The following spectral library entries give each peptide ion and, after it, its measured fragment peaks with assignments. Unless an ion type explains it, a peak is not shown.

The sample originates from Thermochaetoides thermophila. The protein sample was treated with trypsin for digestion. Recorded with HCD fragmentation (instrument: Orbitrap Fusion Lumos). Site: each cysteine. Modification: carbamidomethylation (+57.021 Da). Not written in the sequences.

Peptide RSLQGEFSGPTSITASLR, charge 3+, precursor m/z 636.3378
181.096 (int. 6) [internal PT-H2O],
187.071 (int. 4) [internal GE],
199.107 (int. 8) [internal PT],
235.107 (int. 4) [internal FS],
238.119 (int. 7) [internal GPT-H2O],
256.129 (int. 6) [internal GPT],
336.177 (int. 5) [b6++],
357.224 (int. 8) [b3],
375.235 (int. 10) [y3],
415.739 (int. 5) [y8-H2O++],
444.223 (int. 5) [b8-H2O++],
446.272 (int. 21) [y4],
464.267 (int. 4) [y9-H2O++],
464.766 (int. 5) [y9-H2O++ M+1],
473.271 (int. 22) [y9++],
485.282 (int. 22) [b4],
492.776 (int. 5) [y10-H2O++],
542.304 (int. 9) [b5],
547.319 (int. 100) [y5],
615.301 (int. 8) [b12-H2O++],
643.351 (int. 8) [a6],
660.403 (int. 40) [y6],
671.347 (int. 62) [b6],
747.435 (int. 50) [y7],
790.419 (int. 11) [a7],
818.415 (int. 28) [b7],
848.483 (int. 28) [y8],
877.453 (int. 13) [a8],
887.438 (int. 7) [b8-H2O],
905.447 (int. 39) [b8],
927.523 (int. 8) [y9-H2O],
934.470 (int. 14) [a9],
944.463 (int. 7) [b9-H2O],
945.443 (int. 4) [b9-NH3],
945.536 (int. 35) [y9],
962.468 (int. 77) [b9],
984.548 (int. 8) [y10-H2O],
1002.558 (int. 21) [y10],
1071.577 (int. 4) [y11-H2O],
1089.589 (int. 15) [y11],
1160.567 (int. 6) [b11],
1229.586 (int. 8) [b12-H2O],
1247.603 (int. 5) [b12]
Certainty: almost certain, 99%

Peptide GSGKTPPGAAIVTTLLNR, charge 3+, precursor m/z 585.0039
185.128 (int. 4) [internal AI],
186.123 (int. 3) [internal GK],
201.123 (int. 6) [internal VT],
227.175 (int. 3) [internal LL],
272.135 (int. 4) [y2-NH3],
289.162 (int. 8) [y2],
368.193 (int. 4) [b9-H2O++],
377.198 (int. 14) [b9++],
394.209 (int. 5) [internal PPGAA],
402.246 (int. 22) [y3],
403.711 (int. 8) [b10-H2O++],
412.716 (int. 19) [b10++],
431.224 (int. 5) [b5],
469.259 (int. 8) [b11++],
507.292 (int. 4) [internal PPGAAI],
515.329 (int. 19) [y4],
616.377 (int. 37) [y5],
682.352 (int. 7) [b8],
717.424 (int. 100) [y6],
753.388 (int. 25) [b9],
798.482 (int. 4) [y7-H2O],
806.414 (int. 13) [b10-H2O],
816.493 (int. 75) [y7],
824.425 (int. 94) [b10],
919.498 (int. 3) [b11-H2O],
929.577 (int. 9) [y8],
937.509 (int. 20) [b11]
Certainty: almost certain, 99%

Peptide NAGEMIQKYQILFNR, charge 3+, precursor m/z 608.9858
186.087 (int. 63) [b2],
187.071 (int. 10) [internal GE],
217.137 (int. 11) [internal MI-CO],
226.082 (int. 6) [b3-NH3],
242.150 (int. 11) [internal IQ],
243.109 (int. 12) [b3],
245.132 (int. 4) [internal MI],
257.161 (int. 9) [internal QK],
258.109 (int. 8) [internal AGE],
261.091 (int. 4) [internal EM],
272.136 (int. 5) [y2-NH3],
289.162 (int. 10) [y2],
292.130 (int. 4) [internal YQ],
318.112 (int. 25) [internal GEM],
344.157 (int. 4) [a4],
355.125 (int. 8) [b4-NH3],
372.152 (int. 14) [b4],
373.191 (int. 6) [internal MIQ],
389.150 (int. 4) [internal AGEM],
420.225 (int. 4) [internal QKY],
431.196 (int. 9) [internal GEMI],
436.231 (int. 45) [y3],
503.192 (int. 6) [b5],
533.306 (int. 5) [internal IQKY],
541.312 (int. 20) [y8++],
549.315 (int. 67) [y4],
596.831 (int. 28) [y9-NH3++],
605.341 (int. 18) [y9++],
661.883 (int. 25) [y10++],
662.396 (int. 63) [y5],
718.891 (int. 4) [y11-NH3++],
727.403 (int. 43) [y11++],
773.432 (int. 9) [y6-NH3],
782.920 (int. 6) [y12-H2O++],
790.458 (int. 53) [y6],
791.924 (int. 12) [y12++],
811.430 (int. 5) [y13-H2O++],
811.924 (int. 14) [y13-NH3++],
820.435 (int. 100) [y13++],
855.954 (int. 15) [y14++],
936.495 (int. 5) [y7-NH3],
953.520 (int. 95) [y7],
1035.493 (int. 4) [b9],
1064.589 (int. 4) [y8-NH3],
1081.615 (int. 56) [y8],
1163.552 (int. 5) [b10],
1192.649 (int. 8) [y9-NH3],
1209.673 (int. 47) [y9],
1322.758 (int. 7) [y10]
Certainty: almost certain, 99%